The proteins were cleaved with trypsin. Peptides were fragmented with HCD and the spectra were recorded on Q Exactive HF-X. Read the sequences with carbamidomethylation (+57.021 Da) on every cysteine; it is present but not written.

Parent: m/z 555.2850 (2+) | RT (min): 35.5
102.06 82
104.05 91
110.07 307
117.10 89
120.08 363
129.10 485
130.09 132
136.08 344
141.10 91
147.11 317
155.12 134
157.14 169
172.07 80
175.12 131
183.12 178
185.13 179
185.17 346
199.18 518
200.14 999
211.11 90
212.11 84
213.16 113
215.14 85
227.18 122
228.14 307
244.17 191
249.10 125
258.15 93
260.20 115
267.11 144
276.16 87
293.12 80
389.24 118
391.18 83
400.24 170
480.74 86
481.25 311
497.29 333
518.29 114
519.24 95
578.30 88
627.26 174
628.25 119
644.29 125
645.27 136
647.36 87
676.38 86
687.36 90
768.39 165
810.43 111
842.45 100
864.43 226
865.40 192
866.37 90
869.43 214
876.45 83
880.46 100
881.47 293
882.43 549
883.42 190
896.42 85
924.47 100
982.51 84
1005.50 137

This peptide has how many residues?
The peptide is 9 residues long.

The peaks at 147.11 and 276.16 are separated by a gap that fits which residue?
Delta = 129.05; match: glutamate (E) (residue mass 129.04).

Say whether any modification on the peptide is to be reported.
The answer is no.

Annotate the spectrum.
147.11 y1 +K, 276.16 y2 +E, 389.24 y3 +L, 518.29 y4 +E, 768.39 y6 +SY, 882.43 y7 +N, 228.14 b2 +NI, 129.10 y1-H2O, 130.09 y1-NH3, 258.15 y2-H2O, 865.40 y7-NH3, 211.11 b2-NH3, 200.14 a2, 102.06 imm. E, 136.08 imm. Y

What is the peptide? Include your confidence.
1. NINSYELEK | firm

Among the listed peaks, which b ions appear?
b2.

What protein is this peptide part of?
Heat-inducible transcription repressor HrcA (hrcA, A0A5F0N0W3, Carnobacterium divergens), residues 168 to 176.